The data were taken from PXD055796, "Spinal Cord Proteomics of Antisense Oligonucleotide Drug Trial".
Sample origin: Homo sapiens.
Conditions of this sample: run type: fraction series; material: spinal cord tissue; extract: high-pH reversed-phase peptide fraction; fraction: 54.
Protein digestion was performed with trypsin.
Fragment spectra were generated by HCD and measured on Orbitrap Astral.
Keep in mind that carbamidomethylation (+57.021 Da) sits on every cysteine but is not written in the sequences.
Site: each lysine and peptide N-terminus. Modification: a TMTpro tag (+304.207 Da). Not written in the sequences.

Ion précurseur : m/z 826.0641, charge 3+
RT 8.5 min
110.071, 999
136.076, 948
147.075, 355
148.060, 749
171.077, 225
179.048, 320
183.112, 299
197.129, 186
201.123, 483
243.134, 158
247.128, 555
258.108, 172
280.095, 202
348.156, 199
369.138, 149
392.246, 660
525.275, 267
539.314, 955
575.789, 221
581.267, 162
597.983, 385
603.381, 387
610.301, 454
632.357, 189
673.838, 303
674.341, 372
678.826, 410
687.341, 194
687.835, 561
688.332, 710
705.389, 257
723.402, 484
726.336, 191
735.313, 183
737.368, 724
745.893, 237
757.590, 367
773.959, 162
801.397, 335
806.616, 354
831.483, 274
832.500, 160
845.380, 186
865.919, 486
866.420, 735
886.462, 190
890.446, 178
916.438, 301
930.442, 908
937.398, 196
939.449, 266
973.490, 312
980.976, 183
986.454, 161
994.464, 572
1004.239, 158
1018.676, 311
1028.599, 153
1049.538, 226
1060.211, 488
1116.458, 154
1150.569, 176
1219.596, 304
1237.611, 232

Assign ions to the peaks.
148.06 [y1 +E]; 247.13 [y2 +V]; 392.25 [b1 +S]; 539.31 [b2 +F]; 723.40 [b4 +PS]; 886.46 [b5 +Y]; 1150.57 [b7 +YT]; 1237.61 [b8 +S]; 687.84 [b9++ +H]; 737.37 [b10++ +V]; 801.40 [b11++ +Q]; 865.92 [b12++ +E]; 930.44 [b13++ +E]; 994.46 [b14++ +Q]; 705.39 [b4-H2O]; 1219.60 [b8-H2O]; 678.83 [b9-H2O++]; 243.13 [int(IE)]; 258.11 [int(QE)]; 348.16 [int(PSY)]; 110.07 [immonium H]; 136.08 [immonium Y]; 688.33 [b9++ M+1]; 866.42 [b12++ M+1]

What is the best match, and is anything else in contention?
SFPSYYTSHVQEEQIEVE
Conf.: high